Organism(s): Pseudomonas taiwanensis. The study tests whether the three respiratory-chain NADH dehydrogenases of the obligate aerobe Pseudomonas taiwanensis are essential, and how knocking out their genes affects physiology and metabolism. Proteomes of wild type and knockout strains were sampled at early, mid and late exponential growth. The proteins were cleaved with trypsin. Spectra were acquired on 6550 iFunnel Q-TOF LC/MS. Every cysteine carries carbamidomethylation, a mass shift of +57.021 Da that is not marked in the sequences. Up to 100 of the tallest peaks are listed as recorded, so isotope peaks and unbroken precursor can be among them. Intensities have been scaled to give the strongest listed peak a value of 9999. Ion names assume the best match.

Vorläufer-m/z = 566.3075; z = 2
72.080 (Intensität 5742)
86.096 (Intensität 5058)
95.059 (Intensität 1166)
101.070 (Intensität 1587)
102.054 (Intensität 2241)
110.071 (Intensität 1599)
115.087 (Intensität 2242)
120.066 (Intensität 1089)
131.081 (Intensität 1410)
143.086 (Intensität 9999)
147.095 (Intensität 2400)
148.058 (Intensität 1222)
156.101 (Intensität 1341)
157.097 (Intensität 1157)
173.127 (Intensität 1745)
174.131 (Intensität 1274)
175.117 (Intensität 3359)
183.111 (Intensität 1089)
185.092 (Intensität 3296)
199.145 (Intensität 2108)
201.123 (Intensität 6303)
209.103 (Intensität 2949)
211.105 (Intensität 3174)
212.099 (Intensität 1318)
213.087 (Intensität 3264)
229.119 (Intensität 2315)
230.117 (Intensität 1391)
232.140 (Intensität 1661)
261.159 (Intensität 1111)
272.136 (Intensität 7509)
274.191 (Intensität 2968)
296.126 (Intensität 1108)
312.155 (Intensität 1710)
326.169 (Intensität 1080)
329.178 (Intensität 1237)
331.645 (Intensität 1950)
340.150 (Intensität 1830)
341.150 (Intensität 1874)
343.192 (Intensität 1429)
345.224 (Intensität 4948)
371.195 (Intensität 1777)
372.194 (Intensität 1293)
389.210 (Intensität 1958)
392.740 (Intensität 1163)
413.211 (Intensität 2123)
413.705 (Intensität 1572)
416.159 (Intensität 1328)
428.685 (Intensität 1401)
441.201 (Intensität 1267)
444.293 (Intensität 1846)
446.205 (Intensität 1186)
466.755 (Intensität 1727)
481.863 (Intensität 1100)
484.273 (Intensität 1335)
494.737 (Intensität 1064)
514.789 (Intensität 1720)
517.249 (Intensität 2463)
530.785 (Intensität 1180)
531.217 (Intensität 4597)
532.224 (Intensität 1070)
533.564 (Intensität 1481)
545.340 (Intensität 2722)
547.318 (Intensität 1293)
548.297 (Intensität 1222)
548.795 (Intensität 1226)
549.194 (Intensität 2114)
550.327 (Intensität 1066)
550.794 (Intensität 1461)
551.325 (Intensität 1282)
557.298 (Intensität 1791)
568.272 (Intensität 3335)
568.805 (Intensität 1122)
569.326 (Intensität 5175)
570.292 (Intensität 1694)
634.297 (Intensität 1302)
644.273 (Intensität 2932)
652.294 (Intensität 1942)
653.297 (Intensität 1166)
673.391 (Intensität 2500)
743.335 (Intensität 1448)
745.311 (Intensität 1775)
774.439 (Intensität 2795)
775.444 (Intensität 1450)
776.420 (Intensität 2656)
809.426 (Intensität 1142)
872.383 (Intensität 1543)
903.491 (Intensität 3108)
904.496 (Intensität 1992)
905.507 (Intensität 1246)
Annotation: 175.117: y1 +R, 274.191: y2 +V, 345.224: y3 +A, 444.293: y4 +V, 545.340: y5 +T, 673.391: y6 +Q, 774.439: y7 +T, 903.491: y8 +E, 229.119: b2 +EV, 211.105: b2-H2O, 340.150: b3-H2O, 441.201: b4-H2O, 102.054: a1, 201.123: a2, 557.298: precursor-H2O++, 72.080: Imm-V, 101.070: Imm-Q, 775.444: y7 isotope, 904.496: y8 isotope, 905.507: y8 2nd isotope
Suggested sequence: EVETQTVAVR [90%]
Mods: none; Theoretical neutral mass: 1130.5932 Da; Precursor mass error: +6.4 ppm; Matched intensity: 29%; Cleavages seen: 8 of 9; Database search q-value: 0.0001; Protein: Threonine--tRNA ligase (thrS, A0ABR6VC67); Species: Pseudomonas taiwanensis; Measured neutral mass: 1130.600 Da; Order taken from the database: E1-V2